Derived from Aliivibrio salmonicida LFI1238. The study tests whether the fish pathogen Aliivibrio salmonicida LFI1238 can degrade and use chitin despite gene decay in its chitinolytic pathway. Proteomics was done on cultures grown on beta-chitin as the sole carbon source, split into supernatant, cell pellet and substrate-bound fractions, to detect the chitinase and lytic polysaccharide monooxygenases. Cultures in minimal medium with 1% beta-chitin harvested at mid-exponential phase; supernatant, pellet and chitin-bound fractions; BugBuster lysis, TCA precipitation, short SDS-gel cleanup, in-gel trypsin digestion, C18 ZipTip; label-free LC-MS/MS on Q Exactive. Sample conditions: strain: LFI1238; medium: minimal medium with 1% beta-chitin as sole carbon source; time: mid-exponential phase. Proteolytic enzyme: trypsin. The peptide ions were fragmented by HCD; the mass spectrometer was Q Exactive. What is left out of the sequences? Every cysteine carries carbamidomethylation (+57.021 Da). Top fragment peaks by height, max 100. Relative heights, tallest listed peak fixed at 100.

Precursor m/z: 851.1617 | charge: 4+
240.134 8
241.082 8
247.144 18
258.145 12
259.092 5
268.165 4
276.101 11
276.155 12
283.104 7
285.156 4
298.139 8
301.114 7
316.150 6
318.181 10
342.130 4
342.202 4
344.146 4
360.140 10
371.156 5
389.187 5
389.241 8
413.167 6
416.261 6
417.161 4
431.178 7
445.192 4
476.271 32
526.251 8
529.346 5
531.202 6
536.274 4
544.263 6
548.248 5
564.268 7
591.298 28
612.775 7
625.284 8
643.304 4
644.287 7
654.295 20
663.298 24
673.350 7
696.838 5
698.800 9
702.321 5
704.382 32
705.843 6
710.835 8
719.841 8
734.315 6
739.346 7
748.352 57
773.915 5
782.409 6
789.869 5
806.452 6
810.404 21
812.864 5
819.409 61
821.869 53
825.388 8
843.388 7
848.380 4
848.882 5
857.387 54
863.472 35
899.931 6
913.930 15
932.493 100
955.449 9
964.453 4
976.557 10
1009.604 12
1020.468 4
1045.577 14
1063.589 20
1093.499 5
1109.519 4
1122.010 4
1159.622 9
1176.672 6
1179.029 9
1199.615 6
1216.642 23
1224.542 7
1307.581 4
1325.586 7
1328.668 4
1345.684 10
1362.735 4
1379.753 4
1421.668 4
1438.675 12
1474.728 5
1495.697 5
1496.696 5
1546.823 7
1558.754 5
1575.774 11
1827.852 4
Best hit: FVAAFHHPSDDTIGM[Oxidation]AITEEGNILDIDSLEK
Est. probability: 0.99
Monoisotopic mass: 3400.6133 Da
Precursor mass error: +1.3 ppm
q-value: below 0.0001
Organism: Aliivibrio salmonicida
Precursor neutral mass: 3400.618 Da
Order not fixed by the main ion series: F1-V2, A4-H6, P8-D10, E30-K31
Peak annotations:
* 276.155 = y2
* 389.241 = y3
* 476.271 = y4
* 591.298 = y5
* 704.382 = y6
* 819.409 = y7
* 932.493 = y8
* 1045.577 = y9
* 1159.622 = y10
* 1216.642 = y11
* 1345.684 = y12
* 1474.728 = y13
* 1575.774 = y14
* 247.144 = b2
* 318.181 = b3
* 673.350 = b6
* 810.404 = b7
* 1109.519 = b10
* 1224.542 = b11
* 612.775 = b11²⁺
* 1325.586 = b12
* 663.298 = b12²⁺
* 1438.675 = b13
* 719.841 = b13²⁺
* 1495.697 = b14
* 748.352 = b14²⁺
* 821.869 = b15²⁺
* 548.248 = b15³⁺
* 857.387 = b16²⁺
* 913.930 = b17²⁺
* 964.453 = b18²⁺
* 643.304 = b18³⁺
* 1093.499 = b20²⁺
* 1122.010 = b21²⁺
* 1179.029 = b22²⁺
* 258.145 = y2-H2O
* 1199.615 = y11-NH3
* 1328.668 = y12-NH3
* 1558.754 = y14-NH3
* 1307.581 = b12-H2O
* 654.295 = b12-H2O²⁺
* 710.835 = b13-H2O²⁺
* 739.346 = b14-H2O²⁺
* 812.864 = b15-H2O²⁺
* 848.380 = b16-H2O²⁺
* 955.449 = b18-H2O²⁺
* 782.409 = a7
* 241.082 = EE-H2O internal
* 259.092 = EE internal
* 276.101 = GM[Oxidation]A internal
* 283.104 = EGN-H2O internal
* 285.156 = GNI internal
* 298.139 = IDS-H2O internal
* 301.114 = EGN internal
* 316.150 = IDS internal
* 342.130 = TEE-H2O internal
* 342.202 = ILD internal
* 344.146 = DID internal
* 360.140 = TEE internal
* 389.187 = IGM[Oxidation]A internal
* 417.161 = TEEG internal
* 431.178 = DIDS internal
* 445.192 = DDTI internal
* 848.882 = b16-H2O²⁺ isotope
* 1496.696 = b14 isotope